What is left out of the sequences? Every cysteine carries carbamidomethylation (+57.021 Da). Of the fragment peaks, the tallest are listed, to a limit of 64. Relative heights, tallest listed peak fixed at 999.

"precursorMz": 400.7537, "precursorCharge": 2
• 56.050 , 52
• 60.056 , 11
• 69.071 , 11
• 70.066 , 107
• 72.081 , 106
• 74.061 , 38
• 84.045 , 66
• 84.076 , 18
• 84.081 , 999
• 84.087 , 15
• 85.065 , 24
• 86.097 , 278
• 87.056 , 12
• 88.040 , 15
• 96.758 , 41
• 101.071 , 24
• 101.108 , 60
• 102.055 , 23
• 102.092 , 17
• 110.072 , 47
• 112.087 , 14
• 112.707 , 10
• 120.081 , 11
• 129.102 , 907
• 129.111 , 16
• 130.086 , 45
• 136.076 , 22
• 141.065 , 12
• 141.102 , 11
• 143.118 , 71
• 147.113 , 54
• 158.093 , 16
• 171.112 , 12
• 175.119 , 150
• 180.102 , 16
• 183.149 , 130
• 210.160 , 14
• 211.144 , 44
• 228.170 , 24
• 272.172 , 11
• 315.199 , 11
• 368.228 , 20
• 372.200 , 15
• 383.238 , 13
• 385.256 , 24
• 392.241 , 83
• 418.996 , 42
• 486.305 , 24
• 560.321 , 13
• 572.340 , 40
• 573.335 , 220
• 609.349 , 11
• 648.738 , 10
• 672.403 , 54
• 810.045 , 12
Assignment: KVSTPIR (prob. 0.99)
Elemental formula: C35H65N11O10
Calculated monoisotopic mass: 799.4916 Da
Precursor mass error: +1.6 ppm
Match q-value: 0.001
Order not shown by the fragments: P5-I6
Assignments:
70.066 P immonium
72.081 V immonium
74.061 T immonium
84.081 K-NH3 immonium
86.097 L/I immonium
101.108 a1+
112.087 R-NH3 immonium
158.093 y1-NH3+
175.119 y1+
210.160 b2-H2O+
211.144 b2-NH3+
228.170 b2+
315.199 b3+
368.228 y3-NH3+
385.256 y3+
392.241 precursor-NH3++
486.305 y4+
573.335 y5+
672.403 y6+

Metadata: Species of origin: Trichoplax sp. H2. Proteolysis: trypsin. Data were collected with HCD fragmentation on Q Exactive.